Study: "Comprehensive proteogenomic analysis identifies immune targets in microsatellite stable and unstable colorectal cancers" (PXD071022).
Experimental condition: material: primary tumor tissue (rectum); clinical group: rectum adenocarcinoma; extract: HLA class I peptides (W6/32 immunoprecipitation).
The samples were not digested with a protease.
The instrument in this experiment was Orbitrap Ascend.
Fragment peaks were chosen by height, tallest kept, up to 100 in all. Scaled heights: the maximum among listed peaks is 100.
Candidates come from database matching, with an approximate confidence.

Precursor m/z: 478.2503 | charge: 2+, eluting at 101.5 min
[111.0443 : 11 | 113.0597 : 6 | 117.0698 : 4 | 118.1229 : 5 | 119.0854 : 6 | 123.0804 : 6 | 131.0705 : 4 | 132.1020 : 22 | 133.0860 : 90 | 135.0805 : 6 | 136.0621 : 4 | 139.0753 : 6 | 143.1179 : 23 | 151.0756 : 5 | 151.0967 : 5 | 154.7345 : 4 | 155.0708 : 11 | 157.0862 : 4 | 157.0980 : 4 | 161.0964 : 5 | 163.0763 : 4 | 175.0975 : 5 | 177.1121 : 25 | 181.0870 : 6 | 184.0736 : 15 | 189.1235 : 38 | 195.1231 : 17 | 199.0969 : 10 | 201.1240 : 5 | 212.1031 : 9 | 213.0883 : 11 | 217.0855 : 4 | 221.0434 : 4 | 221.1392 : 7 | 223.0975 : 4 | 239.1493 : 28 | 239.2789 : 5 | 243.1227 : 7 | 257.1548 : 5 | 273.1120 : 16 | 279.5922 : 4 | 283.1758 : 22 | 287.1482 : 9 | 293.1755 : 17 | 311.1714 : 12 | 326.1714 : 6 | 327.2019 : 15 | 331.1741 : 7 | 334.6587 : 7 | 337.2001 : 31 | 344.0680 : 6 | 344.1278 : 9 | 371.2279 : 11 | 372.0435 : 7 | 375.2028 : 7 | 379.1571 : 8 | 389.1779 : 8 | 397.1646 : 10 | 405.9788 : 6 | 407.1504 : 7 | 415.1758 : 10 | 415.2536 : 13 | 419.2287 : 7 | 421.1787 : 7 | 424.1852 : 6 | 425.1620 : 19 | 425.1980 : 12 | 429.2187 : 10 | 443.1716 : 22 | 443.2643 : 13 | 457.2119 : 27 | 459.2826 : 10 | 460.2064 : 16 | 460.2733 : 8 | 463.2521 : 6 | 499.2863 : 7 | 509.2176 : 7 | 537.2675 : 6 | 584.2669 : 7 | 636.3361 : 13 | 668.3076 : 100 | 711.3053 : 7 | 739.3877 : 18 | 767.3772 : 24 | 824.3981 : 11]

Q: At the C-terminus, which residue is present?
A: L/I (leucine or isoleucine).

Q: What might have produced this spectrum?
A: MPDLPNVGL
Est. probability: 99%

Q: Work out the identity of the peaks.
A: 132.1020 y(1); 189.1235 y(2); 311.1714 internal PNV; 326.1714 internal PDL; 344.1278 b(3); 429.2187 a(4); 457.2119 b(4); 499.2863 y(5); 537.2675 internal PDLPN; 636.3361 internal PDLPNV; 668.3076 b(6); 767.3772 b(7); 824.3981 b(8)

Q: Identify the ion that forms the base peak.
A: The ion at m/z 668.3076 is b(6), corresponding to the first 6 residues (MPDLPN), charge 1+.